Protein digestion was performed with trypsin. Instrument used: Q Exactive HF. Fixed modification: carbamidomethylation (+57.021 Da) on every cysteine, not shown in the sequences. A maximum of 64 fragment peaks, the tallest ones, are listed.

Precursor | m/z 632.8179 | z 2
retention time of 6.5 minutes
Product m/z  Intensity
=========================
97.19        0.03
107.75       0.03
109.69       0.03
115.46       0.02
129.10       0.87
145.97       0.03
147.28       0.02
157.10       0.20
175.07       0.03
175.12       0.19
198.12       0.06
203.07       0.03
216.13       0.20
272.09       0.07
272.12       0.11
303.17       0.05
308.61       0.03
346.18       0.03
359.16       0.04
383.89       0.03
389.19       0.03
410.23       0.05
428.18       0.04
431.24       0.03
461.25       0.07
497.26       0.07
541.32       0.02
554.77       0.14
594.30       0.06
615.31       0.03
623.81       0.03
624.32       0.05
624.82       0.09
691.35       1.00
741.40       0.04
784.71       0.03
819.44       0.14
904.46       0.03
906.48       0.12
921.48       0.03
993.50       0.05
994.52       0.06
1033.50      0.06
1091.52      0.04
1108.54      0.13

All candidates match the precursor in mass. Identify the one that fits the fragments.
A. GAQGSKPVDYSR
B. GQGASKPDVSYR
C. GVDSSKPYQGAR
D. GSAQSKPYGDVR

C (GVDSSKPYQGAR).

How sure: confident
Assignments:
691.35 → y6
129.10 → a2
216.13 → SK internal
157.10 → b2
175.12 → y1
554.77 → y10²⁺
819.44 → y7
1108.54 → y10
906.48 → y8
272.12 → b3
497.26 → y9²⁺
594.30 → y5
198.12 → SK-H2O internal
410.23 → y7²⁺
303.17 → y3
993.50 → y9
428.18 → b5-H2O
1091.52 → y10-NH3
359.16 → b4
431.24 → y4
203.07 → DS internal
175.07 → SS internal
346.18 → y6²⁺
623.81 → parent-H2O²⁺